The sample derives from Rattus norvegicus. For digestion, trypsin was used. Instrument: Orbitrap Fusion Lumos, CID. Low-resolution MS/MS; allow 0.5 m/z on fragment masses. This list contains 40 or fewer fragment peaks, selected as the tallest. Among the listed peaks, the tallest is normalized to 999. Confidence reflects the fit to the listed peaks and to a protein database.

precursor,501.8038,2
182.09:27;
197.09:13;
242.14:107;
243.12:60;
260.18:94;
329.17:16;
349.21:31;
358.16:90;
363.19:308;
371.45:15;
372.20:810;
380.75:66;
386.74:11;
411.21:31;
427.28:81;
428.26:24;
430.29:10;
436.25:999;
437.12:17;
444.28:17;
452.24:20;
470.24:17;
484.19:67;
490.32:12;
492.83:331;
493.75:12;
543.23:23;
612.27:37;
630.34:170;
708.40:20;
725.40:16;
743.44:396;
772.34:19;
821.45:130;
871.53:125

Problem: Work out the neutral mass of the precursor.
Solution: From (m/z − 1.00728) × 2 we get 1001.593 Da.

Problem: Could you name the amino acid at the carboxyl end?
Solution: Residue: leucine or isoleucine (L/I).

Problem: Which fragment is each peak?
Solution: 743.44 is b5; 492.83 is p-H2O²⁺; 630.34 is b4; 871.53 is b6; 242.14 is y2-H2O; 260.18 is y2; 612.27 is b4-H2O; 411.21 is b2-NH3; 428.26 is b2; 543.23 is b3; 725.40 is b5-H2O

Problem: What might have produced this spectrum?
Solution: (tmt)-VVDSLQL (99%)

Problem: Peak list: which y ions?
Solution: y2.

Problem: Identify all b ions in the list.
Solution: b2, b3, b4, b5 and b6.